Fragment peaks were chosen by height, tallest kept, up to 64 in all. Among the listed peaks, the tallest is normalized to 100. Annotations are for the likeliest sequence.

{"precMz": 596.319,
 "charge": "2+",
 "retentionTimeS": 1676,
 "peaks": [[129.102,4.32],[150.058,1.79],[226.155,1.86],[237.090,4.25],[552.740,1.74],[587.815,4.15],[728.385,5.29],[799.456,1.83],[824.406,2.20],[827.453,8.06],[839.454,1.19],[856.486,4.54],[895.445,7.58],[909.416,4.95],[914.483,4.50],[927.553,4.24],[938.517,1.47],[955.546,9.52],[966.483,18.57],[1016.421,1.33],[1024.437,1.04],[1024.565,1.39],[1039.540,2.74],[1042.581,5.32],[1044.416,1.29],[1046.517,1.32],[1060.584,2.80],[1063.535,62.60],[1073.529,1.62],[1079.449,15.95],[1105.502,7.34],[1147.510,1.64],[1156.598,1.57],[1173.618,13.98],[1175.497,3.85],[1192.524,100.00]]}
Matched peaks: y_1 (150.06); y_2 (237.09); y_7 (824.41); y_8 (895.45); y_9 (966.48); y_10 (1063.54); b_2 (226.16); b_8 (856.49); b_9 (955.55); b_10 (1042.58); y_10-NH3 (1046.52); b_8-NH3 (839.45); b_9-NH3 (938.52); b_10-H2O (1024.57); a_9 (927.55)
Candidate peptides: {"KPAANRAFVSM": "very high, 99%"}
Mods: none
Elemental formula: C52H86N16O14S
Calculated monoisotopic mass: 1190.6230 Da
Matched intensity: 40%
Backbone bonds with an ion: 7 of 10
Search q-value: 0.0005
From protein: Structural maintenance of chromosomes protein 1A (SMC1A, Q14683)
Protein positions: 72-82
Species: Homo sapiens
Measured neutral mass: 1190.623 Da
Order not fixed by the main ion series: N5-F8

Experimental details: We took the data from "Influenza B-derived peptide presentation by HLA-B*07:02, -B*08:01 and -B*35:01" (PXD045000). The sample was sourced from Homo sapiens. Sample details: strain: C1R.B*07:02; material: B-lymphoblastoid cells; genotype: transfected with HLA-B*07:02; treatment: uninfected; extract: HLA class I peptides immunopurified with W6/32 antibody; fraction: pool 5. Enzyme field: none; sample not digested. Spectra from Q Exactive.